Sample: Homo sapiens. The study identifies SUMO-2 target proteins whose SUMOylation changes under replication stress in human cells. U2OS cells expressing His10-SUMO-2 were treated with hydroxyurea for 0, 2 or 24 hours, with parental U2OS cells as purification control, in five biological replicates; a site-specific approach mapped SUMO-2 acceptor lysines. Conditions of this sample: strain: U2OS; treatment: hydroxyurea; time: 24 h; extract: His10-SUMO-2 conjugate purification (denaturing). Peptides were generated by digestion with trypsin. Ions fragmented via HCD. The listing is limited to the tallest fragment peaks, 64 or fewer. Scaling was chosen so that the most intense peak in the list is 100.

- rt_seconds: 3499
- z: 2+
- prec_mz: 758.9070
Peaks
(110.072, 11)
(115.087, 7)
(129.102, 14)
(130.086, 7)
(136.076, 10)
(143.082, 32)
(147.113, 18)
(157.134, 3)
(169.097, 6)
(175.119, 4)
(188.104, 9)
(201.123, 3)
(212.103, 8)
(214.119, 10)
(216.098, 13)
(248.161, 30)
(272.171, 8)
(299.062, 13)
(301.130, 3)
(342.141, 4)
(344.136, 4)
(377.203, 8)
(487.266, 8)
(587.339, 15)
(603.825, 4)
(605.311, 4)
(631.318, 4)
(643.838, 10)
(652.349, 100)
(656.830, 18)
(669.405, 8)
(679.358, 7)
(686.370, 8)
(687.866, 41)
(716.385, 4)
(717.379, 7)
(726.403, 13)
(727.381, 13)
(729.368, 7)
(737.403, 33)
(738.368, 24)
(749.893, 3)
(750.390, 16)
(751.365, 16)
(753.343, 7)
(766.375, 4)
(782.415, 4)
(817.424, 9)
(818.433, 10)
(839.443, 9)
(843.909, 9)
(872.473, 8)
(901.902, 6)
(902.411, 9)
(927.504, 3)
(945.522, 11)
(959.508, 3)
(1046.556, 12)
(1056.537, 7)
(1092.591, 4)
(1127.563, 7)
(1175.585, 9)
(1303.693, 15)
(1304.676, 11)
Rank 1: [Carbamyl]-VAPNFKTEPIETK, probability 99%
Chemical formula: C68H109N17O22
Monoisotopic mass: 1515.7933 Da
Matched intensity: 52%
Backbone bonds with an ion: 11 of 12
From protein: Remodeling and spacing factor 1 (RSF1, Q96T23)
Residues: 451-463
Organism: Homo sapiens
Precursor neutral mass: 1515.799 Da
Explained peaks:
| m/z | ion |
|---|---|
| 147.113 | y1 |
| 248.161 | y2 |
| 377.203 | y3 |
| 587.339 | y5 |
| 716.385 | y6 |
| 817.424 | y7 |
| 945.522 | y8 |
| 1092.591 | y9 |
| 603.825 | y10++ |
| 1303.693 | y11 |
| 652.349 | y11++ |
| 687.866 | y12++ |
| 143.082 | b1 |
| 214.119 | b2 |
| 129.102 | y1-H2O |
| 130.086 | y1-NH3 |
| 643.838 | y11-NH3++ |
| 679.358 | y12-NH3++ |
| 115.087 | a1 |
| 749.893 | prec-H2O++ |
| 750.390 | prec-NH3++ |
| 169.097 | AP internal |
| 212.103 | PN internal |
| 487.266 | PNFK internal |